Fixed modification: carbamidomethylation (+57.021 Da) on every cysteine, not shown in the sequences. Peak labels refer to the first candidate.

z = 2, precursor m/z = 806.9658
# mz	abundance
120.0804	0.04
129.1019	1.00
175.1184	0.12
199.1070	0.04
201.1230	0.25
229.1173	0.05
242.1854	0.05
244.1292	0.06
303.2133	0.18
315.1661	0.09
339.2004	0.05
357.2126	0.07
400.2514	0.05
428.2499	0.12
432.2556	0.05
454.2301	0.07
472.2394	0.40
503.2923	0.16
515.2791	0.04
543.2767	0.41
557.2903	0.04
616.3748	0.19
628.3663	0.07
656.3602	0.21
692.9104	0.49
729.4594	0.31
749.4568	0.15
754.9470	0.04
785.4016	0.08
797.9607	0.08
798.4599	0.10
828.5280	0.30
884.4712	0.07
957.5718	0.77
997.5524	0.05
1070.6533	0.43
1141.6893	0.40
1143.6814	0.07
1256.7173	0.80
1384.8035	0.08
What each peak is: y(1) 175.1184, y(2) 303.2133, y(3) 432.2556, y(4) 503.2923, y(5) 616.3748, y(6) 729.4594, y(7) 828.5280, y(8) 957.5718, y(9) 1070.6533, y(10) 1141.6893, y(11) 1256.7173, y(12) 1384.8035, y(12)^2 692.9104, y(13)^2 749.4568, b(2) 229.1173, b(3) 357.2126, b(4) 472.2394, b(5) 543.2767, b(6) 656.3602, b(7) 785.4016, b(8) 884.4712, b(9) 997.5524, b(3)-H2O 339.2004, b(4)-H2O 454.2301, a(2) 201.1230, a(5) 515.2791, a(6) 628.3663, precursor-H2O^2 797.9607, int LK 242.1854, int KD 244.1292, int KDA 315.1661, int LKDA 428.2499, precursor-H2O^2+i 798.4599
Assignment: DLKDAIEVLIAEKR
Certainty: confident
Also possible: -
Modified residues: none
Monoisotopic mass: 1611.9196 Da
Share of listed intensity explained: 84%
Bond coverage: 13 of 13
Protein match: Aromatase (CYP19A1, P11511)
Position in protein: 250-263
Observed mass: 1611.917 Da
Stretches of unproven order: none

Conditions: Biological source: Homo sapiens. Peptides were produced with trypsin as the protease. The peptide ions were fragmented by HCD.